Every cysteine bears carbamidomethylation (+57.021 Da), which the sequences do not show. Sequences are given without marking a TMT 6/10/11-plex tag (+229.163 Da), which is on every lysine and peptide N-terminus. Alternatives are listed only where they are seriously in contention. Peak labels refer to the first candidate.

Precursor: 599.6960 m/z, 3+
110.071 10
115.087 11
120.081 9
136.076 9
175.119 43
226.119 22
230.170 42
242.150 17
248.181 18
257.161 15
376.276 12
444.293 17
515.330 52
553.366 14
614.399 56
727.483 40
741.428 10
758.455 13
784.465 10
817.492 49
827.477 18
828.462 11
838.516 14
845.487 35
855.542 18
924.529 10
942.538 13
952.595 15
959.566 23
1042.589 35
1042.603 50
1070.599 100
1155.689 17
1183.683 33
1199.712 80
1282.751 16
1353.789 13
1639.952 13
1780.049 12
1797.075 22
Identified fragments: y1 = 175.119, y4 = 444.293, y5 = 515.330, y6 = 614.399, y7 = 727.483, y8 = 855.542, y9 = 952.595, b5 = 758.455, b6 = 845.487, b7 = 942.538, b8 = 1070.599, b9 = 1183.683, b10 = 1282.751, b11 = 1353.789, y2-NH3 = 257.161, y8-NH3 = 838.516, b3-NH3 = 553.366, b5-NH3 = 741.428, b6-H2O = 827.477, b6-NH3 = 828.462, b7-H2O = 924.529, a6 = 817.492, a8 = 1042.603, a9 = 1155.689, prec = 1797.075, internal PQ = 226.119, internal QL = 242.150, whole tag = 230.170
Ranked matches: {"RALMGSPQLVAAVVR": "99%"}
Formula: C76[13C]4H142N23[15N]O20S; Theoretical neutral mass: 1796.0657 Da; Matched intensity: 76%; Bonds covered: 8 of 14; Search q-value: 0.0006; Source protein: Junction plakoglobin (JUP, P14923); Protein positions: 177-191; Taxon: Homo sapiens; Neutral mass: 1796.066 Da; Order not shown by the fragments: R1-G5, A12-V14

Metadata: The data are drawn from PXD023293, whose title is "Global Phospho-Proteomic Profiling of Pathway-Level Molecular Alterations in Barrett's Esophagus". The sample analysed here came from Homo sapiens. Conditions of this sample: material: esophageal biopsy; multiplexed: Barrett's esophagus, paired adjacent normal and non-Barrett's control biopsies. Proteins were cut into peptides with trypsin. Spectra were acquired on Q Exactive HF-X. These are deconvoluted peaks, so an ion of higher charge, the precursor included, can appear at its 1+ m/z.